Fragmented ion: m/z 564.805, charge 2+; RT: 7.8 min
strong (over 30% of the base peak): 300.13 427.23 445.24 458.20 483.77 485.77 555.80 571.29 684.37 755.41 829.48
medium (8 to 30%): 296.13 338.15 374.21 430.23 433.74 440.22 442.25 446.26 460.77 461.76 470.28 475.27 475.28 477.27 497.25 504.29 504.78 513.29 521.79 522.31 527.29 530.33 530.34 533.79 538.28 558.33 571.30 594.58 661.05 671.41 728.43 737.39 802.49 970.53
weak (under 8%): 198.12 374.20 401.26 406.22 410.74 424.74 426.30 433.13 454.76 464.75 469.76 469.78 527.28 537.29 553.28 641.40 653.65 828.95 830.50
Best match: SASKAILGTHSG, probability 99%
Modifications: none | Formula: C47H81N15O17 | Calculated mass: 1127.5935 Da | Intensity explained: 66% | Bonds covered: 10 of 11 | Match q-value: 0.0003 | Protein's organism: Mus musculus
Annotated peaks:
296.13  internal-GTH
300.13  y3
374.20  b4
427.23  b5-H2O
433.74  y9-NH3++
442.25  y9++
445.24  b5
458.20  y5
483.77  b10++
485.77  y10++
527.29  b11++
530.33  a6
553.28  y6-H2O
555.80  precursor-H2O++
558.33  b6
571.29  y6
671.41  b7
684.37  y7
728.43  b8
737.39  y8-H2O
755.41  y8
829.48  b9
970.53  y10

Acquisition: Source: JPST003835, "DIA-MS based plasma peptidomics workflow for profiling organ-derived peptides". The sample comes from Mus musculus. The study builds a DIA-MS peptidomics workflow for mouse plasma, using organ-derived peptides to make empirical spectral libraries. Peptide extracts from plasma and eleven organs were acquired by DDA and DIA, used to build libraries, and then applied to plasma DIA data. Experimental condition: material: hippocampus; extract: endogenous peptide extract. Prep note: protease digestion skipped. Analysis was carried out on timsTOF HT.